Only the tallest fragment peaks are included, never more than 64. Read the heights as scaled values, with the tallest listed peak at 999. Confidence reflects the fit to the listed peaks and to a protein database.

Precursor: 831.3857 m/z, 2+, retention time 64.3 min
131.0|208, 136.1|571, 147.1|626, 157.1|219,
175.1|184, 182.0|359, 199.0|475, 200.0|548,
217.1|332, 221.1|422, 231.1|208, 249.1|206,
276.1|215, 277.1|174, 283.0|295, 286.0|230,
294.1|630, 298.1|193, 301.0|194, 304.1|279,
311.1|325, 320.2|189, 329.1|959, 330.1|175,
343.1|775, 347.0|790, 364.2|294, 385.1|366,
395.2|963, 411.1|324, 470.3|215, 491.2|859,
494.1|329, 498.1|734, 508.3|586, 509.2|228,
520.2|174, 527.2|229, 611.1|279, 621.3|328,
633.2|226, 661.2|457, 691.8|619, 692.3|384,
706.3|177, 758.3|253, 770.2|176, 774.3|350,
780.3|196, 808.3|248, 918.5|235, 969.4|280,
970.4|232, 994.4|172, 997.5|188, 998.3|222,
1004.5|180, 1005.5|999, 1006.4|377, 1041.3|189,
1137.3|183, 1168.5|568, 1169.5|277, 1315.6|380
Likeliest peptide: (+43.01)-SSEFYSC(+57.02)HLITFK [0.80]
Neutral mass: 1660.757 Da
Fragment assignments: 1005.5: y8, 395.2: y3, 329.1: b3-H2O, 347.0: b3, 294.1: y2, 147.1: y1, 508.3: y4, 136.1: immonium Y, 1168.5: y9, 200.0: b2-H2O, 1315.6: y10, 1006.4: y8 13C, 494.1: b4, 621.3: y5, 1169.5: y9 13C, 758.3: y6, 918.5: y7, 509.2: y4 13C, 276.1: y2-H2O, 131.0: b1, 1041.3: b8

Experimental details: The sample was digested using trypsin. Dissociation method: HCD. Fragment m/z values are accurate only to about 0.5.